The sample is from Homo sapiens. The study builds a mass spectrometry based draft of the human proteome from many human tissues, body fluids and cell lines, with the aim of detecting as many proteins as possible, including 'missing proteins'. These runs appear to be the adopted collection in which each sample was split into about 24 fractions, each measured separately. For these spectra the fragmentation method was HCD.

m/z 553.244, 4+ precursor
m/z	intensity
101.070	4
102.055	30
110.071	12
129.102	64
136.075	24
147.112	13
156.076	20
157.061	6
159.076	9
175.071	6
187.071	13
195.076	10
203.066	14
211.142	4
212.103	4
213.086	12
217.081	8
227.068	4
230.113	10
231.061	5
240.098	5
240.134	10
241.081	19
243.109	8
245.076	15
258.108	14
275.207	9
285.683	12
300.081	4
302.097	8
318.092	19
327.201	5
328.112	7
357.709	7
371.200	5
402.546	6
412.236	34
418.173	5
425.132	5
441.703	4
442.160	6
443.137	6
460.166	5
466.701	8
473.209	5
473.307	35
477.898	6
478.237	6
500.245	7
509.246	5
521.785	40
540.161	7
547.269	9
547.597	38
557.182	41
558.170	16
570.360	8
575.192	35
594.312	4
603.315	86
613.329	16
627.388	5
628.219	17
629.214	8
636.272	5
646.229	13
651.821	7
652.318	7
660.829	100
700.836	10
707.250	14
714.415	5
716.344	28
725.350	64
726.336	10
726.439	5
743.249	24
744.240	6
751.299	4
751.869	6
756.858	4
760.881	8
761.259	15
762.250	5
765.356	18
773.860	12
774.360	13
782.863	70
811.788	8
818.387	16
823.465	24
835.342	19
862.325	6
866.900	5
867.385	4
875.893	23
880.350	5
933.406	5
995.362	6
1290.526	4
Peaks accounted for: 660.829 = y12++; 603.315 = y11++; 782.863 = y14++; 725.350 = y13++; 129.102 = y1-H2O; 557.182 = b5-H2O; 521.785 = y10++; 473.307 = y4; 575.192 = b5; 102.055 = imm. E; 716.344 = y13-H2O++; 136.075 = imm. Y; 743.249 = b7-H2O; 875.893 = y16++; 241.081 = b2-NH3; 318.092 = int(SDD); 628.219 = b6-H2O; 558.170 = b5-NH3; 818.387 = y15++; 245.076 = int(DE); 761.259 = b7; 258.108 = b2; 203.066 = int(SD); 646.229 = b6; 774.360 = y14-H2O++ isotope; 147.112 = y1; 187.071 = int(DA); 773.860 = y14-H2O++; 285.683 = y5++; 230.113 = a2; 275.207 = y2; 159.076 = int(DA-CO); 570.360 = y5; 811.788 = b15-H2O++; 217.081 = int(ES); 302.097 = int(DDA); 652.318 = y12-NH3++; 328.112 = b3-NH3; 651.821 = y12-H2O++; 357.709 = y7++; 402.546 = y11+++; 442.160 = b4-H2O; 175.071 = int(SD-CO); 443.137 = b4-NH3; 240.098 = b2-H2O; 460.166 = b4; 933.406 = y17++; 327.201 = int(PTK); 714.415 = y7; 231.061 = int(DD); 594.312 = y11-H2O++; 867.385 = y16-NH3++; 101.070 = a1; 300.081 = int(SDD-H2O); 227.068 = int(DE-H2O)
Leading candidate: QESDDADEDYGRDSGPPTKK
Chance of being right: 99%
Modifications: none
Calculated mass: 2208.9407 Da
Intensity explained: 71%
Bonds covered: 14 of 19
Protein: Nuclear ubiquitous casein and cyclin-dependent kinase substrate 1 (NUCKS1, Q9H1E3)
Organism: Homo sapiens
Precursor neutral mass: 2208.947 Da